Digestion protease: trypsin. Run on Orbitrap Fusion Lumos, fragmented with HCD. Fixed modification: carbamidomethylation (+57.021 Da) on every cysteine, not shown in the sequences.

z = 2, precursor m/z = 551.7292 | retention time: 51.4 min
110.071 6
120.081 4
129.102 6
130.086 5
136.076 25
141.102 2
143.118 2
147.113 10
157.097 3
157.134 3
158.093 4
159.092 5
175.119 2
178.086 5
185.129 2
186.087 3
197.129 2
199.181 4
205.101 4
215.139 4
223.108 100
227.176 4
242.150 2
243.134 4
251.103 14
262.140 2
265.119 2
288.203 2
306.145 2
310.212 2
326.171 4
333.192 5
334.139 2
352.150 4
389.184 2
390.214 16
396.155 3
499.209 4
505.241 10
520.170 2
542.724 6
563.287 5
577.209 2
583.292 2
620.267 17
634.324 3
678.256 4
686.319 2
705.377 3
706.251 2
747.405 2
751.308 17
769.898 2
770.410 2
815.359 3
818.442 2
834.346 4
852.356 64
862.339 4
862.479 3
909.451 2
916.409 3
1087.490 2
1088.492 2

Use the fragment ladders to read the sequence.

The precursor is at m/z 551.7292, its charge is 2+, and its neutral mass is 1101.444 Da.

Stepping through the y ions from the C-terminus, beginning from water plus a proton (19.018):
y1 147.113: +128.095 = K
y2 333.192: +186.079 = W
y3 390.214: +57.022 = G
y4 505.241: +115.027 = D
y5 620.267: +115.026 = D
y6 751.308: +131.041 = M
y7 852.356: +101.048 = T
Intact peptide (MH+) less the final y ion: 250.10 = maybe S + Y; order not shown

The b series is read from the N-terminus and starts from a proton (1.007):
b2 251.103: +250.096 = maybe S + Y; order not shown
b3 352.150: +101.047 = T

These steps get as far as <250.096>TMDDGWK, leaving the gaps open.

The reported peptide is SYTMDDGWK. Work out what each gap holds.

The gap of 250.096 is SY, calculated 250.095.
Whole peptide: calculated 1101.444 Da, measured 1101.444.

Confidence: 99%
Annotated peaks: 223.11 (a2); 852.36 (y7); 136.08 (imm(Y)); 751.31 (y6); 620.27 (y5); 390.21 (y3); 251.10 (b2); 505.24 (y4); 147.11 (y1); 129.10 (y1-H2O); 542.72 (p-H2O++); 159.09 (imm(W)); 333.19 (y2); 130.09 (y1-NH3); 499.21 (y8-H2O++); 352.15 (b3); 834.35 (y7-H2O); 396.16 (int YTM); 334.14 (b3-H2O); 265.12 (int YT)